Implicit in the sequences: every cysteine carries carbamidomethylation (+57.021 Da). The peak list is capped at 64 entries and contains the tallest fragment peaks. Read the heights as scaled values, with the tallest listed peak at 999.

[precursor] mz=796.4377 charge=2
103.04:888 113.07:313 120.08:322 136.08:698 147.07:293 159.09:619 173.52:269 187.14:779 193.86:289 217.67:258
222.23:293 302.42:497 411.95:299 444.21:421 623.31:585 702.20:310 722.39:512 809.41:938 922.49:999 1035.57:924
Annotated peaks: 623.31 (y5), 722.39 (y6 +V), 809.41 (y7 +S), 922.49 (y8 +L), 1035.57 (y9 +L), 444.21 (b4), 187.14 (a2), 136.08 (imm. Y)
Peptide: TLNDLLLSVPSTYR
Confidence: 90%
Modified residues: none | Molecular formula: C71H118N18O23 | Precursor mass error: -0.5 ppm | Explained intensity: 56% | Measured neutral mass: 1590.861 Da | Order taken from the database: T1-D4, P10-R14

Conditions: Proteins were proteolysed with trypsin. The experiment used Orbitrap Fusion as its mass spectrometer. Fragment m/z values are singly charged equivalents where a charge could be assigned, and as recorded otherwise.